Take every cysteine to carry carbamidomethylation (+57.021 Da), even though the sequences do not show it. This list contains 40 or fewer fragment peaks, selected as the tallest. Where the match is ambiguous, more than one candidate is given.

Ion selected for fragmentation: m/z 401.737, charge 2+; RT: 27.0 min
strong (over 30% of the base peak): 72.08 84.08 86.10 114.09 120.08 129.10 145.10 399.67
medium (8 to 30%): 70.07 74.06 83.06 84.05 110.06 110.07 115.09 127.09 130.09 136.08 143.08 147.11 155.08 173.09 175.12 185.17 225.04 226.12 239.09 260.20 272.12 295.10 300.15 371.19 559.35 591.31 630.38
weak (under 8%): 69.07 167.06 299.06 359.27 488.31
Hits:
1) ATAAEVLK [99%]
Formula: C35H63N9O12 | Monoisotopic mass: 801.4596 Da | Explained intensity: 59% | Cleavages seen: 6 of 7 | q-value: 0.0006 | Neutral mass: 801.459 Da
Peak labels:
  72.08 immonium V
  74.06 immonium T
  84.05 immonium E-H2O
  84.08 immonium K-NH3
  86.10 immonium L/I
  115.09 internal AA-CO
  129.10 y1-H2O
  130.09 y1-NH3
  143.08 internal AA
  145.10 a2
  147.11 y1
  155.08 b2-H2O
  173.09 b2
  226.12 b3-H2O
  260.20 y2
  272.12 internal AAE
  300.15 internal AEV
  359.27 y3
  371.19 internal AAEV
  488.31 y4
  559.35 y5
  630.38 y6

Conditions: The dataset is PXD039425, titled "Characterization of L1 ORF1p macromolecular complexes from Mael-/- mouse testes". The biological source of the sample is Mus musculus. Recorded for this sample: strain: C57BL/6; material: testis extract; genotype: Mael knockout; time: 3 months of age; treatment: anti-ORF1p immunoprecipitation; rnase treatment: none. The proteins had been digested by trypsin. Instrument: Q Exactive; fragmentation: HCD.